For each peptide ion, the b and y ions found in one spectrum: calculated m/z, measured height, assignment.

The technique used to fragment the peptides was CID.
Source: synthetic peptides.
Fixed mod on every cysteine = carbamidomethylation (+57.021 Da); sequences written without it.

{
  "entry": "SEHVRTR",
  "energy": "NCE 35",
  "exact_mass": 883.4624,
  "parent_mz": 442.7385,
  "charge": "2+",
  "ms2": [[334.7012, 10000, "y5 2+"], [175.1190, 1962, "y1"], [399.2225, 1683, "y6 2+"], [354.1408, 1294, "b3"], [710.3580, 989, "b6"], [609.3104, 955, "b5"], [432.2677, 906, "y3"], [276.1666, 860, "y2"], [531.3362, 659, "y4"], [227.1082, 625, "b4 2+"], [305.1588, 605, "b5 2+"], [453.2092, 444, "b4"], [668.3951, 313, "y5"], [217.0819, 269, "b2"], [266.1717, 173, "y4 2+"], [797.4377, 52, "y6"]]
}

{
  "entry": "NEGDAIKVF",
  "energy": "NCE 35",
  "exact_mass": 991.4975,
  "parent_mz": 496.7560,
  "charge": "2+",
  "ms2": [[749.4192, 10000, "y7"], [827.4258, 6084, "b8"], [393.2496, 4319, "y3"], [244.0928, 3665, "b2"], [600.2624, 2991, "b6"], [728.3574, 2708, "b7"], [166.0863, 2496, "y1"], [577.3708, 2391, "y5"], [265.1547, 2086, "y2"], [506.3337, 1838, "y4"], [416.1412, 1799, "b4"], [414.2165, 1744, "b8 2+"], [487.1783, 1310, "b5"], [692.3978, 1295, "y6"], [301.1143, 556, "b3"], [439.7346, 487, "y8 2+"], [364.6823, 305, "b7 2+"], [375.2133, 124, "y7 2+"], [878.4618, 111, "y8"], [289.1891, 7, "y5 2+"]]
}

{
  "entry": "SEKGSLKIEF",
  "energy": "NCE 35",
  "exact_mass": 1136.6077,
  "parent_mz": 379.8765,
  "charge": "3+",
  "ms2": [[486.7717, 10000, "b9 2+"], [166.0863, 2494, "y1"], [536.3079, 599, "y4"], [301.6609, 346, "b6 2+"], [461.2738, 345, "y8 2+"], [325.1996, 329, "y5 2+"], [217.0819, 310, "b2"], [422.2504, 269, "b8 2+"], [602.3144, 266, "b6"], [245.1188, 241, "b5 2+"], [489.2303, 230, "b5"], [365.7083, 193, "b7 2+"], [525.7951, 192, "y9 2+"], [408.2129, 148, "y3"], [649.3920, 81, "y5"], [730.4094, 72, "b7"], [345.1768, 67, "b3"], [295.1288, 53, "y2"], [402.1983, 39, "b4"], [397.2263, 23, "y7 2+"], [173.0921, 15, "b3 2+"], [843.4935, 10, "b8"], [736.4240, 6, "y6"], [793.4454, 4, "y7"]]
}